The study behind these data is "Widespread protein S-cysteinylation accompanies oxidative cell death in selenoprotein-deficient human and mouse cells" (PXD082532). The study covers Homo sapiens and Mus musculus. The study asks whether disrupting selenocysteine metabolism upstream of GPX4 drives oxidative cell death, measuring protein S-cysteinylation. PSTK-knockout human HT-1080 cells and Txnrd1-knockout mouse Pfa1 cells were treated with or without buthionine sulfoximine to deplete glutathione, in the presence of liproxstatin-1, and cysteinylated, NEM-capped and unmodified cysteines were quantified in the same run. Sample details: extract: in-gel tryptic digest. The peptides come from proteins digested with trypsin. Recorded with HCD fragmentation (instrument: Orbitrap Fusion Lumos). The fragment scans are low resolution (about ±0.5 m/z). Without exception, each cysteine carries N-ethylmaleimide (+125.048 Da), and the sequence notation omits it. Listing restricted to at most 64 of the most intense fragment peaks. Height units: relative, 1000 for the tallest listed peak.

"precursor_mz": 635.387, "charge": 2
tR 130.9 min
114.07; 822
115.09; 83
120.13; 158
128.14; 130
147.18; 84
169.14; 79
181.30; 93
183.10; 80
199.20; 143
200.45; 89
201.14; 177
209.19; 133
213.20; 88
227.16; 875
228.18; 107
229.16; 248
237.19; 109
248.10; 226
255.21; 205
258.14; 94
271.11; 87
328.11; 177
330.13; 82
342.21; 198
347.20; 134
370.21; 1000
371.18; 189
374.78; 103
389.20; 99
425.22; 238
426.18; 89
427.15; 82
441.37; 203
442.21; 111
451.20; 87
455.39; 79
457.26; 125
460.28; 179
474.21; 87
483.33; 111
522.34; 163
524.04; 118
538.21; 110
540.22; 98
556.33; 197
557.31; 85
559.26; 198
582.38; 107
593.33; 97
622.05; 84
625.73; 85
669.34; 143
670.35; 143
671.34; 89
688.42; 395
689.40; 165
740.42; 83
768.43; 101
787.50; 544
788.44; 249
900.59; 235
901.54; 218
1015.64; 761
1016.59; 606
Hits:
#1 (ac)-VLDLVEVLVTK	85%
Formula: C59H104N12O18; Calculated mass: 1268.7592 Da; Intensity explained: 60%; Taxon: Homo sapiens; Stretches of unproven order: V1-L2
Interpreted peaks: 114.07 -> a1, 147.18 -> y1, 227.16 -> a2, 237.19 -> b2-H2O, 248.10 -> y2, 255.21 -> b2, 342.21 -> a3, 347.20 -> y3, 370.21 -> b3, 371.18 -> b3+i, 455.39 -> a4, 460.28 -> y4, 483.33 -> b4, 559.26 -> y5, 582.38 -> b5, 688.42 -> y6, 689.40 -> y6+i, 787.50 -> y7, 788.44 -> y7+i, 900.59 -> y8, 1015.64 -> y9, 1016.59 -> y9+i